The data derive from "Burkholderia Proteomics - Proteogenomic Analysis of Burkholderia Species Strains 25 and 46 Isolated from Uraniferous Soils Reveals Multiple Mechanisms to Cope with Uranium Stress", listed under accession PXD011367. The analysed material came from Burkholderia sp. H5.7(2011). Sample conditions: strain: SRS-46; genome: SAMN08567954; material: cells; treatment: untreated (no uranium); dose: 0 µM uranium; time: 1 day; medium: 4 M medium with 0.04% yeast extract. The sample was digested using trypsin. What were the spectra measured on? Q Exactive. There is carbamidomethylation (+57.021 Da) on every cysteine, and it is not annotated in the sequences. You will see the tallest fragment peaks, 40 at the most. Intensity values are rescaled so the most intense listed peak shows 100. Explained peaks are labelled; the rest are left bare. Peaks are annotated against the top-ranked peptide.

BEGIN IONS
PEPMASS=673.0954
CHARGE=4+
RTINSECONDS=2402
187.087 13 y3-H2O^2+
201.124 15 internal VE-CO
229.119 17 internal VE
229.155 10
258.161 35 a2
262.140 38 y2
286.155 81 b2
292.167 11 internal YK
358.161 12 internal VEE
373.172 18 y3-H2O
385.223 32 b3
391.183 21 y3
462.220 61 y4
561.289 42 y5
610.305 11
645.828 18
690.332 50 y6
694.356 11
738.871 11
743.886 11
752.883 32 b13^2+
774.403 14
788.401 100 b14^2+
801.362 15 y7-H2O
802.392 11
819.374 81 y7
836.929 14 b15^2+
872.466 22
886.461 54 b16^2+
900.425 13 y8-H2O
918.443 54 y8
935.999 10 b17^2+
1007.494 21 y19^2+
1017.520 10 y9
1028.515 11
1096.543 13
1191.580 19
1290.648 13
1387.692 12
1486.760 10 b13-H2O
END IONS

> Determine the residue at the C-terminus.
Lysine [K].

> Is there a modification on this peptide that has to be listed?
No, nothing to report.

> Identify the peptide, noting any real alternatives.
VWVYKGDTLGRNDAPVVEEVAEDK
ID confidence: firm, 99%
Runners-up: none found

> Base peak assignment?
The peak at m/z 788.401 comes from b14^2+, that is, the first 14 residues (VWVYKGDTLGRNDA), charge 2+.

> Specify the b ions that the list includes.
b2, b3, b13, b14, b15, b16 and b17.

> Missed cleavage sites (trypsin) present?
Missed cleavage count: 2; located after K5 and R11.

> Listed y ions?
y2, y3, y4, y5, y6, y7, y8, y9 and y19.